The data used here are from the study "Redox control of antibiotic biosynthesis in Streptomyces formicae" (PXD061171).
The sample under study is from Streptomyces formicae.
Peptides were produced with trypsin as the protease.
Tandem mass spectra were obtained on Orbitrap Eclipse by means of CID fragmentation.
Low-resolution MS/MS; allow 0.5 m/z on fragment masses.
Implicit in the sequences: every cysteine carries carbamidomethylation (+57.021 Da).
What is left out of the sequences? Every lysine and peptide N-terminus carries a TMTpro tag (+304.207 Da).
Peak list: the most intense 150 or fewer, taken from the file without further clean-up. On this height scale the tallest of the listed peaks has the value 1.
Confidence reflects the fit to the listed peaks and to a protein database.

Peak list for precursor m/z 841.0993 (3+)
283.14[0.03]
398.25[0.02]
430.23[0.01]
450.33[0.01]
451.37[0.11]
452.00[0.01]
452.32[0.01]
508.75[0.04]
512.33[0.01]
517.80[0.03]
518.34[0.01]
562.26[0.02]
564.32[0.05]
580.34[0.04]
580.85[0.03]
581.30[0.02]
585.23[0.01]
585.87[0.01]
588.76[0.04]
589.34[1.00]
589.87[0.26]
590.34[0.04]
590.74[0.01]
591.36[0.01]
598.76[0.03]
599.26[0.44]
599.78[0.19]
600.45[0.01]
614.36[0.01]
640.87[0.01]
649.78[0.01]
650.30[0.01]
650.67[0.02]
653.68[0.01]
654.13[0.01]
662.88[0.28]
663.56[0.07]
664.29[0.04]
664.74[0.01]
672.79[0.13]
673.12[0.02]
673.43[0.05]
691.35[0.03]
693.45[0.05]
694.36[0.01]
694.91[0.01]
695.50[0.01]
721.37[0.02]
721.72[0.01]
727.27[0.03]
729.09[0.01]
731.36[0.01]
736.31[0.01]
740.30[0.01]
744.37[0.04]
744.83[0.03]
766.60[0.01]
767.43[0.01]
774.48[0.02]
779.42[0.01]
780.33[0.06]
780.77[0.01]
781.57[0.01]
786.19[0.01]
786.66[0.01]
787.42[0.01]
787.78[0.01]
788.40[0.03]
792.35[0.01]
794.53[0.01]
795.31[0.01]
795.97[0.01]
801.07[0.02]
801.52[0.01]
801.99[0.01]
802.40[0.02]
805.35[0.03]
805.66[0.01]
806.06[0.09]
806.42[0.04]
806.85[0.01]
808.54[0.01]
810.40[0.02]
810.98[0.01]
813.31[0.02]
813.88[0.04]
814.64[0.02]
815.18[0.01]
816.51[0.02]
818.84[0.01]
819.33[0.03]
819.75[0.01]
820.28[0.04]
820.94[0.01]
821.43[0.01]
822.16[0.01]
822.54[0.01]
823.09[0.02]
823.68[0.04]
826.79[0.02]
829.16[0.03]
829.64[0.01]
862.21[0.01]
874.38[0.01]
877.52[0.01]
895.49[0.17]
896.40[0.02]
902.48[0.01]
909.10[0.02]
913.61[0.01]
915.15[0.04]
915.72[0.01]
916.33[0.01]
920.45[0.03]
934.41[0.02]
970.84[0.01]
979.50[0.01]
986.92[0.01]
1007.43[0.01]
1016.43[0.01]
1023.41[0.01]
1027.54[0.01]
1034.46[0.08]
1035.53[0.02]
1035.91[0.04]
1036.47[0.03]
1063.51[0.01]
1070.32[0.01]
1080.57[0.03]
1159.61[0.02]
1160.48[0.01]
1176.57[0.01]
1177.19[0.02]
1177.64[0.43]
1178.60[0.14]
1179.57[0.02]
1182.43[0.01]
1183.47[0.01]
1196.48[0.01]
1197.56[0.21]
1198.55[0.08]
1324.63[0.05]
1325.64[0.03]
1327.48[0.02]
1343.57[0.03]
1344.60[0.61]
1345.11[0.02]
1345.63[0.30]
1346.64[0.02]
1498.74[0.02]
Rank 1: WAEQTNYFPGQN[Deamidated]SELK (prob. 0.98)
Mods: deamidation on N12 | Formula: C102[13C]14H171N23[15N]4O35 | Calculated monoisotopic mass: 2520.2782 Da | Explained intensity: 59% | Protein's organism: Streptomyces formicae
What each peak is: y_8²⁺ 589.34, b_8 1344.60, b_7²⁺ 599.26, y_8 1177.64, y_9²⁺ 662.88, b_7 1197.56, y_5 895.49, y_8 isotope 1178.60, b_8²⁺ 672.79, y_1 451.37, b_7 isotope 1198.55, b_6 1034.46, y_3 693.45, y_9 1324.63, y_2 564.32, b_15²⁺ 1035.91, b_11²⁺ 813.88, y_10²⁺ 744.37, b_4 819.33, b_3 691.35, b_5 920.45, y_7 1080.57, y_9 isotope 1325.64, y_5 isotope 896.40, y_8-H2O 1159.61, b_6 isotope 1035.53, y_3 isotope 694.36, y_8-H2O isotope 1160.48